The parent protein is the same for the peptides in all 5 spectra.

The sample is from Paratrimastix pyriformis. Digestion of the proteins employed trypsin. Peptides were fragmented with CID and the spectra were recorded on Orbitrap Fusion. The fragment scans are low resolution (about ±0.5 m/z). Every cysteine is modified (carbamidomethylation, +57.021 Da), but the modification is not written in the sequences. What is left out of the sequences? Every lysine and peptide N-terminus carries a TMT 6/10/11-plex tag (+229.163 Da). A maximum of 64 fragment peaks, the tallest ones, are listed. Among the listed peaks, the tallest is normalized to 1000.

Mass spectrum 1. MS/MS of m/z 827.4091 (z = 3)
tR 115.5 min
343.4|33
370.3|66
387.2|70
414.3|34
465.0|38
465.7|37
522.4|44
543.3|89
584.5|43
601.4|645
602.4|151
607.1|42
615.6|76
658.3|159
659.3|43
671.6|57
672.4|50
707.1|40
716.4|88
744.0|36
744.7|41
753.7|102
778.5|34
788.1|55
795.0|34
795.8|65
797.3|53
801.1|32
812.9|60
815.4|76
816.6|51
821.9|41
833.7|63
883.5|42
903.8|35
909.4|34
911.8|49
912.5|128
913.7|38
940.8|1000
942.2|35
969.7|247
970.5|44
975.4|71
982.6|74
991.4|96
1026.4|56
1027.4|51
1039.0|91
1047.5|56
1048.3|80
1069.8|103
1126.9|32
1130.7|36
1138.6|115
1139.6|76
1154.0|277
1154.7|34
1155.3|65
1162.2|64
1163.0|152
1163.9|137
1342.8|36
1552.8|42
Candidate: IAEDRDNWIYCVDTLPDR
Match confidence: 0.99
Assignments: 940.8: b13 2+, 601.4: y5, 1154.0: b17 2+, 969.7: y15 2+, 658.3: b4, 602.4: y5 13C, 1138.6: y9, 1069.8: y17 2+, 753.7: b10 2+, 991.4: b14 2+, 1039.0: b15-NH3 2+ or b15-H2O 2+, 543.3: b3, 716.4: y6, 815.4: y7, 1139.6: y9 13C, 975.4: y8, 387.2: y3, 1047.5: b15 2+, 522.4: b7 2+, 659.3: b4 13C, 1342.8: b9, 414.3: b2, 343.4: b1

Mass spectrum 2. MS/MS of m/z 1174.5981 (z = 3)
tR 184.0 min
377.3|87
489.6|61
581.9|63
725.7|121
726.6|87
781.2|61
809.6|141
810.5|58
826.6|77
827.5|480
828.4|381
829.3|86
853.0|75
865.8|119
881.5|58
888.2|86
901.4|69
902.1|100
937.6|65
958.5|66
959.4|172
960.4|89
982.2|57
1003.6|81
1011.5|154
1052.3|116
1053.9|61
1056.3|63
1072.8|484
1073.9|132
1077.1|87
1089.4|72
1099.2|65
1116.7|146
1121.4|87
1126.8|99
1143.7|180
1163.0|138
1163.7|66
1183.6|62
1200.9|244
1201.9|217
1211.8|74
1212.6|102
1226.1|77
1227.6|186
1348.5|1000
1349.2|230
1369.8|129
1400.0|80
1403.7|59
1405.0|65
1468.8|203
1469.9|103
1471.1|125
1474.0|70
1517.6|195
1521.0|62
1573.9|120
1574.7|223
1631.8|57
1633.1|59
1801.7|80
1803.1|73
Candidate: DLGMYAMSLGTVYVASCCLGANMPQLLK
Match confidence: 0.99
Assignments: 1348.5: b23 2+, 1072.8: y7, 827.5: y5, 1200.9: y9, 1201.9: y9 13C, 1468.8: b12, 1517.6: b26 2+, 1143.7: y8, 1011.5: b7, 809.6: b5 or y5-H2O, 1073.9: y7 13C, 1369.8: b11, 1573.9: b27 2+, 1469.9: b12 13C, 1212.6: y20 2+, 1126.8: y8-NH3, 1077.1: y17 2+, 1211.8: b9, 1474.0: y11, 489.6: y2, 1631.8: b13

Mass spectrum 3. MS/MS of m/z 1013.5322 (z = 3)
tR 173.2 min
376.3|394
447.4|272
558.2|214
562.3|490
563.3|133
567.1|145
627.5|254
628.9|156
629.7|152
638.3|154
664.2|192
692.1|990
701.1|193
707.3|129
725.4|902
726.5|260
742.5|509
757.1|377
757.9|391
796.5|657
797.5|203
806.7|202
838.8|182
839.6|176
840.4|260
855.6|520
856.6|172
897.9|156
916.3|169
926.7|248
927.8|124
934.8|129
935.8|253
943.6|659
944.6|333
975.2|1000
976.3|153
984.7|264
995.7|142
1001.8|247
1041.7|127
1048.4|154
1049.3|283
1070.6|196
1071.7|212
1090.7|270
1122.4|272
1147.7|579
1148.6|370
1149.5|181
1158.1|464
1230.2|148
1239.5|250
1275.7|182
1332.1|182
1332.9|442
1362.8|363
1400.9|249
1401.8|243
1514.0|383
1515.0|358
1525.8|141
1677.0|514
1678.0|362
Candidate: NTIAIIADETELYSQGFFAYDAK
Match confidence: 0.99
Assignments: 975.2: b16 2+, 692.1: b11-H2O 2+, 725.4: y4, 943.6: y6, 796.5: y5, 1147.7: y8, 855.6: b6, 1677.0: b13, 742.5: b5, 562.3: y3, 1158.1: b19 2+, 376.3: y1, 757.9: b12 2+, 1514.0: b12, 1148.6: y8 13C, 1362.8: y10, 1678.0: b13 13C, 1515.0: b12 13C, 944.6: y6 13C, 447.4: y2, 1122.4: b18 2+, 1090.7: y7, 726.5: y4 13C, 1239.5: b20 2+, 1400.9: b11, 926.7: b7, 1401.8: b11 13C, 797.5: y5 13C, 701.1: b11 2+, 1332.1: b22 2+, 1275.7: y9, 856.6: b6 13C, 1230.2: b20-H2O 2+, 1525.8: y11, 563.3: y3 13C, 934.8: y14 2+, 1041.7: b8, 927.8: b7 13C

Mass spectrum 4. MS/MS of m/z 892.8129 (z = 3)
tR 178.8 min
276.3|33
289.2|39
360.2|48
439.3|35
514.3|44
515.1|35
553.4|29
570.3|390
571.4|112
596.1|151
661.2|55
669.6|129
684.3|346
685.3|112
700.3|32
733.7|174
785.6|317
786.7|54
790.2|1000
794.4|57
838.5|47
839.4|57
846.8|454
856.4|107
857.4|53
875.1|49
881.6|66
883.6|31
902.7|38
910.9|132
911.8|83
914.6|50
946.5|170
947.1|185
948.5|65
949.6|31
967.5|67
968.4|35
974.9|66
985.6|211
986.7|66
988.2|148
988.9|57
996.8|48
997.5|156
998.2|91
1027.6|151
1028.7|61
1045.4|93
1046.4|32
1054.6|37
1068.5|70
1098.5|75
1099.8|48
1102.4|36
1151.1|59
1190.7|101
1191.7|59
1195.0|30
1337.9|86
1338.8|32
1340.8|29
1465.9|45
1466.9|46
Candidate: GLVDDANIYFQLLEATNPIANR
Match confidence: 0.99
Assignments: 790.2: b12 2+, 846.8: b13 2+, 570.3: y5, 684.3: y6, 785.6: y7, 985.6: y9, 733.7: b11 2+, 946.5: b15 2+, 997.5: b16 2+, 1027.6: b8, 596.1: b9 2+, 988.2: b16-H2O 2+, 910.9: b14 2+, 669.6: b10 2+, 685.3: y6 13C, 571.4: y5 13C, 856.4: y8, 1190.7: b9, 1045.4: b17-H2O 2+, 1337.9: b10, 1098.5: y10, 967.5: y9-H2O, 974.9: y17 2+, 986.7: y9 13C, 1028.7: b8 13C, 1191.7: b9 13C, 839.4: y8-NH3, 786.7: y7 13C, 857.4: y8 13C, 914.6: b7, 360.2: y3, 838.5: y8-H2O, 1466.9: b11 13C, 1465.9: b11, 289.2: y2, 1338.8: b10 13C, 553.4: y5-NH3

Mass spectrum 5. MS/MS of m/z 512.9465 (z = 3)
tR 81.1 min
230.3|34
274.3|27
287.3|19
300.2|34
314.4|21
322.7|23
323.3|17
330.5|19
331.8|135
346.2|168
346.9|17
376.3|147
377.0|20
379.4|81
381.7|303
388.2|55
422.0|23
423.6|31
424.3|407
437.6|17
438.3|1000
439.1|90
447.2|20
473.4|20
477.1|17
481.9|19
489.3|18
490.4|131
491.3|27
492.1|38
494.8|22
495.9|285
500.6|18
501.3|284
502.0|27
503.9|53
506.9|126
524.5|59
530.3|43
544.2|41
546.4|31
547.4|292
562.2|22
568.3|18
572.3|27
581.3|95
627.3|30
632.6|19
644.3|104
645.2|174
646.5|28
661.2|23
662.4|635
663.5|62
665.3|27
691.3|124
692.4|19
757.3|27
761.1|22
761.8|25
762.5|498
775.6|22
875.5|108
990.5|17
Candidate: QWM(ox)AIDGNK
Match confidence: 0.99
Assignments: 438.3: b5 2+, 662.4: y4, 762.5: b4, 381.7: b4 2+, 547.4: y3, 495.9: b6 2+, 346.2: b3 2+, 376.3: y1, 331.8: y4 2+, 490.4: y2, 506.9: prec-H2O 3+, 691.3: b3, 875.5: b5, 581.3: b8 2+ or y8-H2O 2+, 379.4: y5-H2O 2+, 663.5: y4 13C, 524.5: b7 2+, 388.2: y5 2+, 530.3: y3-NH3, 544.2: b2, 491.3: y2 13C, 572.3: b8-H2O 2+, 274.3: y3 2+, 775.6: y5, 692.4: b3 13C, 990.5: b6

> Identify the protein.
Pyruvate:ferredoxin oxidoreductase (PAPYR_12211, A0ABQ8U3W5).